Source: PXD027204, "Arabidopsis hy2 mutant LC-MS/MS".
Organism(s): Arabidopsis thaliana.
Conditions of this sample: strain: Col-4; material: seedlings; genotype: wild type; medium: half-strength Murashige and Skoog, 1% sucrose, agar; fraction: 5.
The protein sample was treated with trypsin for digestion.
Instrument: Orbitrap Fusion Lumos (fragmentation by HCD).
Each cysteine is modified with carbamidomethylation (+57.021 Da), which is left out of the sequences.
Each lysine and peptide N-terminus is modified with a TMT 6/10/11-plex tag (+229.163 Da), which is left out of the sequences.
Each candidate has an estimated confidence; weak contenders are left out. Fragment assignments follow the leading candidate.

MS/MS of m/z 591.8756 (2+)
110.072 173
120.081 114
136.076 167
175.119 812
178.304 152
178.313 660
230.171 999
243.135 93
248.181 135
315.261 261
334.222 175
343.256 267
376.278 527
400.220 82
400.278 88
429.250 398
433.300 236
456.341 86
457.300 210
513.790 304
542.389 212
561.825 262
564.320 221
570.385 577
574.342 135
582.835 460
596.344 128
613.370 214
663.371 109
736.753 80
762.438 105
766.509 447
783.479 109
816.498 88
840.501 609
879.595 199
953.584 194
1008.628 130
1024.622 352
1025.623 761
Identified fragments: 230.171 is intact tag, 175.119 is y1, 840.501 is y8, 570.385 is b4, 766.509 is b6, 343.256 is b1, 315.261 is a1, 613.370 is y5, 542.389 is a4, 457.300 is b3, 879.595 is b7, 1008.628 is b8, 596.344 is y5-NH3, 783.479 is y7, 400.278 is b2, 400.220 is y3-NH3
Candidates:
* IGGIPVIER, 99%
Monoisotopic mass: 1181.7335 Da
Share of listed intensity explained: 47%
Bonds covered: 7 of 8